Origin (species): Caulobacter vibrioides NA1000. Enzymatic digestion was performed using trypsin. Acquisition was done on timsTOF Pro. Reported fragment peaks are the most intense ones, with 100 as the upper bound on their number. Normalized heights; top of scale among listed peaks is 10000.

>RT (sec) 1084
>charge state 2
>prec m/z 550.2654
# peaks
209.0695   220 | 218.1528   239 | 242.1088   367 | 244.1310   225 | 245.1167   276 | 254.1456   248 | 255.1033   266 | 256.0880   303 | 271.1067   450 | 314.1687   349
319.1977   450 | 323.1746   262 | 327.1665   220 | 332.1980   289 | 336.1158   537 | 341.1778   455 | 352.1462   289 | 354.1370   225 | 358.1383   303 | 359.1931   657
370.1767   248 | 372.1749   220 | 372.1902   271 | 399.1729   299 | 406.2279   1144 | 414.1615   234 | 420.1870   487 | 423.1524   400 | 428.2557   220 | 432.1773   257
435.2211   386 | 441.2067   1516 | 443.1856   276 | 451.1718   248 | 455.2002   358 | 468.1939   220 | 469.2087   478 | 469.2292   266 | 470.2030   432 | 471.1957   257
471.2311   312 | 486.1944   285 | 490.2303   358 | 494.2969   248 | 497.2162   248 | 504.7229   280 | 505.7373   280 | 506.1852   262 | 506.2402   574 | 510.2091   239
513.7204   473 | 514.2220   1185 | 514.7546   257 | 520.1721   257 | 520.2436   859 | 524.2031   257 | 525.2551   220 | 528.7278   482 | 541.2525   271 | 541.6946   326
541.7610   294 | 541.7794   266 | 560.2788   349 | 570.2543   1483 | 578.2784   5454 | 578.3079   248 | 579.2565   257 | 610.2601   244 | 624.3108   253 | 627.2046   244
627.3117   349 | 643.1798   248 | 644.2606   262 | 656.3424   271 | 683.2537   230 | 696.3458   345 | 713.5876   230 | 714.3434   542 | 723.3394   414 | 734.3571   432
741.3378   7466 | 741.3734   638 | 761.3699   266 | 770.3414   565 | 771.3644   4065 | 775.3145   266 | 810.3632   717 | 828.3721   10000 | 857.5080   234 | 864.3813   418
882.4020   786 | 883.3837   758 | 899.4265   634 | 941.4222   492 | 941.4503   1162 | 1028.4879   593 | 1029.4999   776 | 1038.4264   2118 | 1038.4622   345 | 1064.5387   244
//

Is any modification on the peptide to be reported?
No, there is none to report.

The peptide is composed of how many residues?
Residue count: 11.

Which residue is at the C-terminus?
That is lysine (K).

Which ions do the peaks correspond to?
ion	m/z
y8	828.37
y7	741.34
y6	578.28
y9	941.45
y4	406.23
y8-H2O	810.36
b4	359.19
y10	1028.49
y10-NH3^2	506.24
int. YGD	336.12
b4-H2O	341.18
y3	319.20
b9-H2O	864.38
y7-H2O	723.34
int. SYGD	423.15
y9^2	471.23
precursor-NH3^2	541.76
y10-H2O^2	505.74
precursor-H2O^2	541.25
y10^2	514.75
b3-H2O	254.15
y2	218.15

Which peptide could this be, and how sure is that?
* ASLSYGDSTAK (0.99)

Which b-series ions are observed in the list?
b4.

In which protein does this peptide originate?
TonB-dependent receptor (CCNA_00615, A0A0H3C5V2), residues 230 to 240.